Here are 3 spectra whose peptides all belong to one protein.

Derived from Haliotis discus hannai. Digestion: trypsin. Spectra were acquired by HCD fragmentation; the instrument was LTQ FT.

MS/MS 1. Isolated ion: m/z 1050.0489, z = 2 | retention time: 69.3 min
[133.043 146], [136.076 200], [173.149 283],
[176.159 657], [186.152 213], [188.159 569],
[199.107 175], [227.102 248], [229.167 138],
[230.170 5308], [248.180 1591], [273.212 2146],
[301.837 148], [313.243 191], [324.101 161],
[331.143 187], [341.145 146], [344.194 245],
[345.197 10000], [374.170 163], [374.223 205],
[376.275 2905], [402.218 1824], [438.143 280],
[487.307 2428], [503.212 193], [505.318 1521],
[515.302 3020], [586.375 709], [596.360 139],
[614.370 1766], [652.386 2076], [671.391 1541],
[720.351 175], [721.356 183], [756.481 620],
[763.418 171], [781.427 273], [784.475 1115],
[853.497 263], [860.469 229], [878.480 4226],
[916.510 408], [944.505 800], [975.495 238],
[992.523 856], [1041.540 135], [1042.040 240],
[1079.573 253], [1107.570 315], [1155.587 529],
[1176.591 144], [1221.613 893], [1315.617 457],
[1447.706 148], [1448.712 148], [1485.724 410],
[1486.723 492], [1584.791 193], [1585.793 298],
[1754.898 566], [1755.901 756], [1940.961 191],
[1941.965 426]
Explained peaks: C(cam) immonium (133.043) | Y immonium (136.076) | int(PE-CO) (199.107) | int(PE) (227.102) | cleaved tag (230.170) | int(C(cam)Y) (324.101) | int(GLC(cam)) (331.143) | int(NPE) (341.145) | b1 (345.197) | int(PEF) (374.170) | a2 (374.223) | y1 (376.275) | b2 (402.218) | int(C(cam)YN) (438.143) | a3 (487.307) | int(PEFE) (503.212) | y2 (505.318) | b3 (515.302) | a4 (586.375) | b4-H2O (596.360) | b4 (614.370) | y3 (652.386) | b5 (671.391) | a6 (756.481) | y4-H2O (763.418) | y4 (781.427) | b6 (784.475) | y5-H2O (860.469) | y5 (878.480) | a7 (916.510) | b7 (944.505) | y6-NH3 (975.495) | y6 (992.523) | precursor-NH3^2 (1041.540) | precursor-NH3^2+i (1042.040) | a8 (1079.573) | b8 (1107.570) | y7 (1155.587) | b9 (1221.613) | y8 (1315.617) | b11 (1447.706) | b11+i (1448.712) | y10 (1485.724) | y10+i (1486.723) | y11 (1584.791) | y11+i (1585.793) | y13 (1754.898) | y13+i (1755.901)
Proposed sequence: (tmt)-N(deam)GIVGLC(cam)YNPEFEK(tmt)
Probability correct: 99%

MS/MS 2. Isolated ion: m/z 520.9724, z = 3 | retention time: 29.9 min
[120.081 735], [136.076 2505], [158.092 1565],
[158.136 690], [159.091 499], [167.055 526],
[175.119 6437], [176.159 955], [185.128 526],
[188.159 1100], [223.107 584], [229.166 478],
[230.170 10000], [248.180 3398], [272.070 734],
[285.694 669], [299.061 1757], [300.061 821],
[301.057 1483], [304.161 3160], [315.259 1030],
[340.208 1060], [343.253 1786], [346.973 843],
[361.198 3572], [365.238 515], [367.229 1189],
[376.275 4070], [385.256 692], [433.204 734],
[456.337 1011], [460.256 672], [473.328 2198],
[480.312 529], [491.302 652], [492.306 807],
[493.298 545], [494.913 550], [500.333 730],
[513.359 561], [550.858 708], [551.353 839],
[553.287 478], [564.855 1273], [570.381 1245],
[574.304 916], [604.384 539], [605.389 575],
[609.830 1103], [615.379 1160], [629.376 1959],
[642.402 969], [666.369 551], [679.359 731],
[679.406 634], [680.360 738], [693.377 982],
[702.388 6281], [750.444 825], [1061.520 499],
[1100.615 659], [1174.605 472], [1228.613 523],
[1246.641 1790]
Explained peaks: y1-NH3 (158.092) | y1 (175.119) | cleaved tag (230.170) | y2 (304.161) | a1 (315.259) | b1 (343.253) | y3 (433.204) | b2 (456.337) | y5^2 (460.256) | b5^2 (500.333) | b3 (513.359) | y7^2 (553.287) | b6^2 (564.855) | y8^2 (609.830) | b7^2 (629.376) | b4 (642.402)
Proposed sequence: (tmt)-LLGEK(tmt)EEER
Probability correct: 99%

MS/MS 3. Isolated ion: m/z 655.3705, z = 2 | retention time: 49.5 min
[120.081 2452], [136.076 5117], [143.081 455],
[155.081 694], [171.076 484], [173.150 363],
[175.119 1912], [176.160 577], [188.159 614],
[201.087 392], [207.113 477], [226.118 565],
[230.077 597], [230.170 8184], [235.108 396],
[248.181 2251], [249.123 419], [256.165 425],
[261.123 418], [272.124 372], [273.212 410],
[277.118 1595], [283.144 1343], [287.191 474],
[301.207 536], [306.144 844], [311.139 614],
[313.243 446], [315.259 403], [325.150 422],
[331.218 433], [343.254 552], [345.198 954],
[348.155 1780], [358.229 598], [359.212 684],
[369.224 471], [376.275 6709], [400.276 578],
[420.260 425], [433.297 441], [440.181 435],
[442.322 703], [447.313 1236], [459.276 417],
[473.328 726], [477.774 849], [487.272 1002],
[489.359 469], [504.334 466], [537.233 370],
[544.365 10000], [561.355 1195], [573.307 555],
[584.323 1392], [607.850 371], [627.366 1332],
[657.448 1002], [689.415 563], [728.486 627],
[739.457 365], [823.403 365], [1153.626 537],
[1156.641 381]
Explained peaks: F immonium (120.081) | Y immonium (136.076) | b2 (143.081) | int(EA) (201.087) | int(AY-CO) (207.113) | cleaved tag (230.170) | int(AY) (235.108) | int(FE-CO) (249.123) | int(FE) (277.118) | int(YF-CO) (283.144) | b3 (306.144) | int(YF) (311.139) | int(FEA) (348.155) | y1 (376.275) | y6-H2O^2 (420.260) | int(YFE) (440.181) | y2 (447.313) | y3 (544.365) | y4 (657.448) | y5 (728.486)
Proposed sequence: AAYFEALPAK(tmt)
Probability correct: 99%

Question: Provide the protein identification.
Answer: glutathione transferase (B3VDE4).

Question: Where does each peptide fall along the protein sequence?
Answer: LLGEKEEER (85-93), NGIVGLCYNPEFEK (108-121), AAYFEALPAK (124-133).

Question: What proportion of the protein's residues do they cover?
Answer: Coverage = 33/215 residues = 15%.